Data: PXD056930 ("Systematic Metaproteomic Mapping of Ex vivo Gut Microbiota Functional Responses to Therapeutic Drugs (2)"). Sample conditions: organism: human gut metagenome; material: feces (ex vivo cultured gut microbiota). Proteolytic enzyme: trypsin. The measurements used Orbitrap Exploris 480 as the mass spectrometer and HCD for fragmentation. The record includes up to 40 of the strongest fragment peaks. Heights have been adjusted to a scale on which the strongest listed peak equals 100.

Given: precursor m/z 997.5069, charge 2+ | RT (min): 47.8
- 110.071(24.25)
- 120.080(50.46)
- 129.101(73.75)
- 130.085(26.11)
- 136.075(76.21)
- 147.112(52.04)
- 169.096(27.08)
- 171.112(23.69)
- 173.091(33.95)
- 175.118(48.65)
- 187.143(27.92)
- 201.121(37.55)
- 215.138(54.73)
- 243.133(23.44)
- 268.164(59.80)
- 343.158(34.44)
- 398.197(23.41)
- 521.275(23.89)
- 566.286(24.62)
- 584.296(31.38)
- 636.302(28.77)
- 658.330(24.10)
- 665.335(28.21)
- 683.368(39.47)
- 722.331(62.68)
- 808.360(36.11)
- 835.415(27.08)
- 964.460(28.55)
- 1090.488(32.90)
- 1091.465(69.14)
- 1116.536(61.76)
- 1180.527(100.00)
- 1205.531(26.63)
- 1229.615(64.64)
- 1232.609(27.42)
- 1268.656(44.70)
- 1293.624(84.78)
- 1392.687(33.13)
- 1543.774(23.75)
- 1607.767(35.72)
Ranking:
  ATLTGGTVISEEIGM(ox)ELEK (very strong)
PTMs: oxidation on M15 | Formula: C84H144N20O33S | Matched intensity: 51% | Neutral mass: 1992.999 Da | Residues the ladder does not order: A1-T2, L3-T4, G5-T7, S10-E11, G14-E18
Peak assignments:
* 129.10 = y1-H2O
* 130.09 = y1-NH3
* 147.11 = y1
* 173.09 = b2
* 268.16 = b3-H2O
* 584.30 = b7-H2O
* 683.37 = b8-H2O
* 722.33 = y6
* 835.42 = y7
* 964.46 = y8
* 1116.54 = y10-CH4SO
* 1180.53 = y10
* 1229.62 = y11-CH4SO
* 1293.62 = y11
* 1392.69 = y12
* 1543.77 = y15-CH4SO
* 1607.77 = y15